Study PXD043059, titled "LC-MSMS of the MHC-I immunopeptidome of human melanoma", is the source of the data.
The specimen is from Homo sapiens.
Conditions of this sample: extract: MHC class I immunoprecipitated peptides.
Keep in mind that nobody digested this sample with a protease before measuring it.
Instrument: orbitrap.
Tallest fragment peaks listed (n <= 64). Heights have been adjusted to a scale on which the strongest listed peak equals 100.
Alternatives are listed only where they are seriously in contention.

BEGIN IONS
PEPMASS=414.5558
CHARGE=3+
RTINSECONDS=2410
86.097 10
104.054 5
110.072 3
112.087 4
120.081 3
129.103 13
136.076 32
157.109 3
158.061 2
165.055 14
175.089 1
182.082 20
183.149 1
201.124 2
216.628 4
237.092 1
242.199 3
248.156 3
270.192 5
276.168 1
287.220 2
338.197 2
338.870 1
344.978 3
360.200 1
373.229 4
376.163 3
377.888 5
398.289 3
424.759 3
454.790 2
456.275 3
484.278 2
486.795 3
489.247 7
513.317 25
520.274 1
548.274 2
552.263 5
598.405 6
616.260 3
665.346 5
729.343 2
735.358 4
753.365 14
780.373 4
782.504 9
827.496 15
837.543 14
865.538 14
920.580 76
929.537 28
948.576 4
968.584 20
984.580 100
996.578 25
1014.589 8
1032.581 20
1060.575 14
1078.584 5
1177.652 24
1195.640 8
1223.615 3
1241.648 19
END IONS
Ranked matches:
- RIKDIRM[+15.9949]MY, probability 70%
- RIKDIRMM[+15.9949]Y, probability 30%
These differ only in where the modification sits.
Protein: Acetyl-CoA carboxylase 1 (ACACA, Q13085)
Species: Homo sapiens
Measured neutral mass: 1240.646 Da
Ion assignments under the best match: 182.082: y1 | 616.260: y4 | 729.343: y5 | 270.192: b2 | 398.289: b3 | 513.317: b4 | 782.504: b6 | 929.537: b7 | 1060.575: b8 | 552.263: y4-CH4SO | 665.346: y5-CH4SO | 780.373: y6-CH4SO | 248.156: b4-H2O²⁺ | 865.538: b7-CH4SO | 456.275: b7-H2O²⁺ | 996.578: b8-CH4SO | 242.199: a2 | 1032.581: a8 | 1241.648: parent | 548.274: int IRM[+15.9949]M | 86.097: imm. L/I | 104.054: imm. M | 112.087: imm. R-NH3 | 136.076: imm. Y